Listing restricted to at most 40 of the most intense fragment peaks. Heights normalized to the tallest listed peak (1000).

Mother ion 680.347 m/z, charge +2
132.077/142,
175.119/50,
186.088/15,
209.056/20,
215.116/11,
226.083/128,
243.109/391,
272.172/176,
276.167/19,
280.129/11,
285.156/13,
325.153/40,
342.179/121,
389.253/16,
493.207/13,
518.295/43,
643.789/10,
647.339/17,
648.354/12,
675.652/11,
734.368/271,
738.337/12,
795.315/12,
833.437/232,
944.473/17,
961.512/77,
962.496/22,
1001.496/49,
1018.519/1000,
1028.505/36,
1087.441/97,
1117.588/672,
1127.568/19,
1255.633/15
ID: NQVGQVSEELTR (prob. 0.99)
Elemental formula: C55H94N18O22
Bond coverage: 9 of 11
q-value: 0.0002
Precursor neutral mass: 1358.679 Da
Assignments:
175.119,y1
186.088,int. GQ
215.116,a2
226.083,b2-NH3
243.109,b2
276.167,y2
285.156,int. QVG
325.153,b3-NH3
342.179,b3
389.253,y3
518.295,y4
647.339,y5
734.368,y6
833.437,y7
944.473,y8-NH3
1001.496,y9-NH3
1018.519,y9
1117.588,y10

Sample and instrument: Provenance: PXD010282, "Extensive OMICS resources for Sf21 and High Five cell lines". Organisms in this study: Spodoptera frugiperda and Trichoplusia ni. Digest: trypsin. Peaks come from MaxQuant's processed lists, in which most multiply charged fragments are given as 1+.